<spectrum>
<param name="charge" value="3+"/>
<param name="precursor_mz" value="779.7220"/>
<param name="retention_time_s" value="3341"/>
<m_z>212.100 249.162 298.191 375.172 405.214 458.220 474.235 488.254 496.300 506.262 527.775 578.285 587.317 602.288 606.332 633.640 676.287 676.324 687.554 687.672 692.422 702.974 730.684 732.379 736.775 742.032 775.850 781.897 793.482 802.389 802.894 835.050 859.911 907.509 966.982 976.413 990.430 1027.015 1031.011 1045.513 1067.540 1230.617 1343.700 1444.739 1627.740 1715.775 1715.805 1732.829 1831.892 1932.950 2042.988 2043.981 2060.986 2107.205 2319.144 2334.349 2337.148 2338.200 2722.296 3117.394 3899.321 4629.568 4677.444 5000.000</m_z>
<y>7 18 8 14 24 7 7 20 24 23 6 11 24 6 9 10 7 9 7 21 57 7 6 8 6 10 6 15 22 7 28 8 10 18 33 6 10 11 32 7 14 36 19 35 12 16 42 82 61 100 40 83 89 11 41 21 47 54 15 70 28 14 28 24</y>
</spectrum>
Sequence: LYQTVQC(+57.02)TIYC(+57.02)NTPVHLAR
Confidence in the match: 99%
Modified residues: carbamidomethylation on C7 and carbamidomethylation on C11; Theoretical neutral mass: 2336.1406 Da; Intensity explained: 67%; Residues whose order the peaks leave open: H16-R19
Labelled peaks: 249.162 is a2+ | 298.191 is y5++ | 375.172 is int C(+57.02)TI | 405.214 is b3+ | 488.254 is b4-H2O+ | 496.300 is y4+ | 506.262 is b4+ | 587.317 is b5-H2O+ | 687.672 is y17+++ | 692.422 is y6+ | 742.032 is y18+++ | 793.482 is y7+ | 802.894 is y13++ | 907.509 is y8+ | 966.982 is y16++ | 1031.011 is y17++ | 1067.540 is y9+ | 1230.617 is y10+ | 1343.700 is y11+ | 1444.739 is y12+ | 1627.740 is b13-H2O+ | 1715.805 is y14-NH3+ | 1732.829 is y14+ | 1831.892 is y15+ | 1932.950 is y16+ | 2042.988 is y17-H2O+ | 2043.981 is y17-NH3+ | 2060.986 is y17+ | 2337.148 is prec+

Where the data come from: The sample was taken from Adineta vaga. Sample details: material: whole animal soluble protein extract. Digestion of the proteins employed trypsin. Mass spectrometer: timsTOF Pro.